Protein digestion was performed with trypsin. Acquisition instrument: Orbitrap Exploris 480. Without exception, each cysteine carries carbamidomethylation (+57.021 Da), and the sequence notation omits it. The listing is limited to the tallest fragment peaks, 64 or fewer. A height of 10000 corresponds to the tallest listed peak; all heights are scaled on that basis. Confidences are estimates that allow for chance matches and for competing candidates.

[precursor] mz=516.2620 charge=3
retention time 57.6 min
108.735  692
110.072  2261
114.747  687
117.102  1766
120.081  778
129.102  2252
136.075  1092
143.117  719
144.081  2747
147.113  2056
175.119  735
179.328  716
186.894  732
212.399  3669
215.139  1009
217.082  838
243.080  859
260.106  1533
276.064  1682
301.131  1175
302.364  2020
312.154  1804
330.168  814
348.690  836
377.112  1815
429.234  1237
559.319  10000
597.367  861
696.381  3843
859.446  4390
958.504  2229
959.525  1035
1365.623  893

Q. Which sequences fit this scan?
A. VCDTLVYHPSVTR - high

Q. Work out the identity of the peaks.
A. 110.072 is imm. H; 136.075 is imm. Y; 175.119 is y1; 215.139 is internal TL; 217.082 is internal DT; 260.106 is b2; 276.064 is internal CD; 301.131 is internal YH; 312.154 is internal DTL-H2O; 330.168 is internal DTL; 348.690 is y6^2; 377.112 is internal CDT; 429.234 is internal DTLV; 559.319 is y5; 696.381 is y6; 859.446 is y7; 958.504 is y8

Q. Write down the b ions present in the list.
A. b2.

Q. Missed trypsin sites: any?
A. Count: 0.

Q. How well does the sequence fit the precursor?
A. theoretical_mz=516.2609; error=+2.1 ppm.

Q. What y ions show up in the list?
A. y1, y5, y6, y7 and y8.